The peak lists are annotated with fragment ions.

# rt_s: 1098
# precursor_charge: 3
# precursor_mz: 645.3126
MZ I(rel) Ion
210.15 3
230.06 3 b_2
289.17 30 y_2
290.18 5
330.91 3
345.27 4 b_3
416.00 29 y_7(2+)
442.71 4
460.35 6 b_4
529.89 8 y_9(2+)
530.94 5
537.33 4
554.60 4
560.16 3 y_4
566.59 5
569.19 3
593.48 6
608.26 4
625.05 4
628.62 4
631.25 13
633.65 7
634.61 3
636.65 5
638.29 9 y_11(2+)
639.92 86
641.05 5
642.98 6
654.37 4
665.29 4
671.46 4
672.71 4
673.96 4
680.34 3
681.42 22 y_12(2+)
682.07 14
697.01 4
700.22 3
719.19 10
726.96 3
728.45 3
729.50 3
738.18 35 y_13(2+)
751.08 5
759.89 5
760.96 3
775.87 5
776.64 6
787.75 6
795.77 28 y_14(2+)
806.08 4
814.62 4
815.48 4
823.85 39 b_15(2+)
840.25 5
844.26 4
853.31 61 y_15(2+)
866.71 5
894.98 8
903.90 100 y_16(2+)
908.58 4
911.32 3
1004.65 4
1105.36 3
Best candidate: KTDDLSSELDAAQRDNR
Posterior probability: 0.99
Close rivals: none in contention
Calculated mass: 1932.9137 Da | Intensity explained: 54% | Backbone bonds with an ion: 10 of 16 | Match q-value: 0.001 | Taxon: Caenorhabditis elegans | Neutral mass: 1932.916 Da | Residues the ladder does not order: S7-E8, L9-D10, A11-Q13, R14-D15, N16-R17

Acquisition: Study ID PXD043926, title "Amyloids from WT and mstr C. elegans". Material from Caenorhabditis elegans was analysed. Peptides were produced with trypsin as the protease. The spectra come from Orbitrap Fusion Lumos, and fragmentation was by HCD. Low-resolution MS/MS; allow 0.5 m/z on fragment masses.